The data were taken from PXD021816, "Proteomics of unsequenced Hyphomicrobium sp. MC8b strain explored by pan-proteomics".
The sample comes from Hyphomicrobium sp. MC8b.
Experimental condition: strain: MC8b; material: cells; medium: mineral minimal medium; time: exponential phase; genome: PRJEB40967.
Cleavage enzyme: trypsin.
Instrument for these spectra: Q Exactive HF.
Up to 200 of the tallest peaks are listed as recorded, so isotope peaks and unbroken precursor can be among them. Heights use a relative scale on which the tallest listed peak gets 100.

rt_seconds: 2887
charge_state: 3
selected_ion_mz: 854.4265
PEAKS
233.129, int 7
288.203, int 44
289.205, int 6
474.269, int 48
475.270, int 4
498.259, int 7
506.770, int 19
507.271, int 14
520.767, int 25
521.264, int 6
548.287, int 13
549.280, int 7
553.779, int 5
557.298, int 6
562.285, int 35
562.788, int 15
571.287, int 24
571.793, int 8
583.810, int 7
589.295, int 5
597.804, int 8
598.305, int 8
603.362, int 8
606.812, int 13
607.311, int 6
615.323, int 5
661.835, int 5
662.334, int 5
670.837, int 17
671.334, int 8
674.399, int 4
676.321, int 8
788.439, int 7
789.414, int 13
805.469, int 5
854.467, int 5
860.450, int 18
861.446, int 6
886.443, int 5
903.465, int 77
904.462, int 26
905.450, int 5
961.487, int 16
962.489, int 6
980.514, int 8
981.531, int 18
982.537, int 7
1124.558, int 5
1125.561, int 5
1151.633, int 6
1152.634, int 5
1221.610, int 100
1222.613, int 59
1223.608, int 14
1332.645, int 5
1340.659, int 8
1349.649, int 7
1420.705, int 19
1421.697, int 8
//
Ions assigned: y2 at 288.203 | y2 13C at 289.205 | y4 at 474.269 | y4 13C at 475.270 | b9(2+) at 520.767 | b9(2+) 13C at 521.264 | y10-H2O(2+) at 553.779 | b10-H2O(2+) at 562.285 | b10-H2O(2+) 13C at 562.788 | b10(2+) at 571.287 | b10(2+) 13C at 571.793 | y5 at 589.295 | b11-H2O(2+) at 597.804 | b11-NH3(2+) at 598.305 | b5 at 603.362 | b11(2+) at 606.812 | b11(2+) 13C at 607.311 | b12-H2O(2+) at 661.835 | b12-H2O(2+) 13C at 662.334 | b12(2+) at 670.837 | b12(2+) 13C at 671.334 | b6 at 674.399 | y6 at 676.321 | b7 at 788.439 | y7 at 789.414 | y8 at 860.450 | y8 13C at 861.446 | b8-NH3 at 886.443 | b8 at 903.465 | b8 13C at 904.462 | y9 at 961.487 | y9 13C at 962.489 | y10 at 1124.558 | y10 13C at 1125.561 | y11 at 1221.610 | y11 13C at 1222.613 | y11 13C2 at 1223.608 | y12-NH3 at 1332.645 | b12 at 1340.659 | y12 at 1349.649 | y13 at 1420.705 | y13 13C at 1421.697
Candidate: RTVVFANDHTAQPYTAISDGEIR, 0.99
Modified residues: none
Formula: C111H173N33O37
Monoisotopic mass: 2560.2670 Da
Precursor error: -3.6 ppm
Intensity explained: 83%
Backbone bonds with an ion: 16 of 22
Neutral mass: 2560.258 Da
Order not fixed by the main ion series: R1-F5, G20-E21, I22-R23